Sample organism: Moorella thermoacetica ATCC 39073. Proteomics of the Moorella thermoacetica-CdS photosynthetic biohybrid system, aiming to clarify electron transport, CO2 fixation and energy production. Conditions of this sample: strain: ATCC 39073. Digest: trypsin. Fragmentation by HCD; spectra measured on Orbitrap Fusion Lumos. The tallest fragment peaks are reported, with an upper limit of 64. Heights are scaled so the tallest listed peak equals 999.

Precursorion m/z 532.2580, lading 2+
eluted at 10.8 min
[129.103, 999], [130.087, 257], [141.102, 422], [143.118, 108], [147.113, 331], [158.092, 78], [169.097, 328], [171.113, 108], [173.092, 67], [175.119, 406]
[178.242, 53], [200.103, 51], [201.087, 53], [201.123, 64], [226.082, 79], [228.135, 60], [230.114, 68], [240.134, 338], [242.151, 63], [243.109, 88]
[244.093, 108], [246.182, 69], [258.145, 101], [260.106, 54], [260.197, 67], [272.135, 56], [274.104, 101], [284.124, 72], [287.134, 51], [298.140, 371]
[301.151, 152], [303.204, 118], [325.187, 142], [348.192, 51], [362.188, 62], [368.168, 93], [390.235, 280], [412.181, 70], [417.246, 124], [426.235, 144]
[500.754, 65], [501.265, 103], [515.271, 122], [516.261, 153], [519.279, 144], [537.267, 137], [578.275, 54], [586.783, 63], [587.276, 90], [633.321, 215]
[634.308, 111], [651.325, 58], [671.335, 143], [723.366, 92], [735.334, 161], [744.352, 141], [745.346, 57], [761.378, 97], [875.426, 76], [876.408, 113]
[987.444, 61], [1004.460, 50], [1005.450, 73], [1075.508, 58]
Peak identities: 129.103 is y1-H2O; 130.087 is y1-NH3; 143.118 is a2; 147.113 is y1; 171.113 is b2; 230.114 is internal ASA; 240.134 is b3-H2O; 258.145 is b3; 298.140 is internal APE; 368.168 is y7²⁺; 426.235 is b5; 537.267 is b6-H2O; 671.335 is y7-CH4SO; 735.334 is y7
Proposed sequence: VASAPEAM[+15.9949]SGK (0.99)
Calculated monoisotopic mass: 1062.5016 Da
Precursor neutral mass: 1062.501 Da